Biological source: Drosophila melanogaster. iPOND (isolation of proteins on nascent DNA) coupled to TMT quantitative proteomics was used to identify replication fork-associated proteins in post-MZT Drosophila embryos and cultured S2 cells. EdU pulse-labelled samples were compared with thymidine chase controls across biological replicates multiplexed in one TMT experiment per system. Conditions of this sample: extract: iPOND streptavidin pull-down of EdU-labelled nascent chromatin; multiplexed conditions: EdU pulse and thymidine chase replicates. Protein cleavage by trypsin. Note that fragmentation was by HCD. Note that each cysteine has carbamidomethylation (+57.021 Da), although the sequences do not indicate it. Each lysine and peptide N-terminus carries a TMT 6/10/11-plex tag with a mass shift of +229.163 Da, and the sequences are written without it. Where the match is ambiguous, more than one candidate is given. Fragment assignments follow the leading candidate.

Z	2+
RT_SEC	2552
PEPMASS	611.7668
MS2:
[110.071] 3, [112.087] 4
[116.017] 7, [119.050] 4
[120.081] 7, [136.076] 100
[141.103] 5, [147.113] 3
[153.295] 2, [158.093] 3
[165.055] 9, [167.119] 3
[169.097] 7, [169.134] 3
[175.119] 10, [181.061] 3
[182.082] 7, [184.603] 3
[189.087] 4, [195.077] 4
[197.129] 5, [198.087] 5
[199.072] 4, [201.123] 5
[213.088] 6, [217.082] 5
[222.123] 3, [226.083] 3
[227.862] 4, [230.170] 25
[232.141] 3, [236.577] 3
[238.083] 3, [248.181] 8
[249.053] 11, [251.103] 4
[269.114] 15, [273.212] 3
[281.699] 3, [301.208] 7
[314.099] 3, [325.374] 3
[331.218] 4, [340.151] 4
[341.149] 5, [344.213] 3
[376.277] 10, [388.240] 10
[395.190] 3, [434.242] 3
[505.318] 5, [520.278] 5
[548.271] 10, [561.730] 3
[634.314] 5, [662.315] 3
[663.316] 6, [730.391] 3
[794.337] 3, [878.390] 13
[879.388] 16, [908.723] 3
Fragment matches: y1 at 182.08, b1 at 301.21, b2 at 388.24, b3 at 548.27, b4 at 662.32, b6 at 878.39, a1 at 273.21, a3 at 520.28, Imm-Y at 136.08, cleaved tag at 230.17
Suggested sequence: ASCNTDYY
Conf.: 75%